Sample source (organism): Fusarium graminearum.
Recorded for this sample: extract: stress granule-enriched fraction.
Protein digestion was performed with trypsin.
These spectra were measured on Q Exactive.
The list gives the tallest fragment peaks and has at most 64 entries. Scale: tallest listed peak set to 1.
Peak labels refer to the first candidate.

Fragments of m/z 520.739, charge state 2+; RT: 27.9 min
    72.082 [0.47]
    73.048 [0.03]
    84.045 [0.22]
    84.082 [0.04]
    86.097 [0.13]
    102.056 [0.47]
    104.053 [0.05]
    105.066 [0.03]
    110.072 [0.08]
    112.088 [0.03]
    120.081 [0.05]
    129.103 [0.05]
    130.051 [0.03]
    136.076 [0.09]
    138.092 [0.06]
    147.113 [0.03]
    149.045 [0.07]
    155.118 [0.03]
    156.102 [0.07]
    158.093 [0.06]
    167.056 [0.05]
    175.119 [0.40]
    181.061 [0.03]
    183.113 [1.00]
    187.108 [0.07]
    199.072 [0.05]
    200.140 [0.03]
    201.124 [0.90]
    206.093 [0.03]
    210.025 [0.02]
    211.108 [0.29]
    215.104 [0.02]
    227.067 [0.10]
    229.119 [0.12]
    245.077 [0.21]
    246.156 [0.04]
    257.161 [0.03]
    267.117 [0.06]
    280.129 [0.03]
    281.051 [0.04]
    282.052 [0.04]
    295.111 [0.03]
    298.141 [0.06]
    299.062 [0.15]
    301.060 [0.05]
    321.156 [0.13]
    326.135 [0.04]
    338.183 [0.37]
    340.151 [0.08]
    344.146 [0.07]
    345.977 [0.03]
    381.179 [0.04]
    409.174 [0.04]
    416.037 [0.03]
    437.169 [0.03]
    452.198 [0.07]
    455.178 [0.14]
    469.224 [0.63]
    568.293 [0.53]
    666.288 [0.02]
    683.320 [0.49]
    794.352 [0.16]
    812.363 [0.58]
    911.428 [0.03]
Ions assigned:
175.12,y1 +R
338.18,y2 +Y
469.22,y3 +M
568.29,y4 +V
683.32,y5 +D
812.36,y6 +E
911.43,y7 +V
229.12,b2 +EV
158.09,y1-NH3
321.16,y2-NH3
452.20,y3-NH3
666.29,y5-NH3
794.35,y6-H2O
211.11,b2-H2O
340.15,b3-H2O
455.18,b4-H2O
102.06,a1
201.12,a2
187.11,DV-CO internal
215.10,DV internal
227.07,ED-H2O internal
245.08,ED internal
267.12,MY-CO internal
295.11,MY internal
326.14,VED-H2O internal
344.15,VED internal
72.08,immonium V
84.05,immonium E-H2O
104.05,immonium M
112.09,immonium R-NH3
136.08,immonium Y
Interpretation: EVEDVMYR
Conf.: 0.99
Formula: C44H69N11O16S
Monoisotopic mass: 1039.4644 Da
Explained intensity: 73%
Observed mass: 1039.463 Da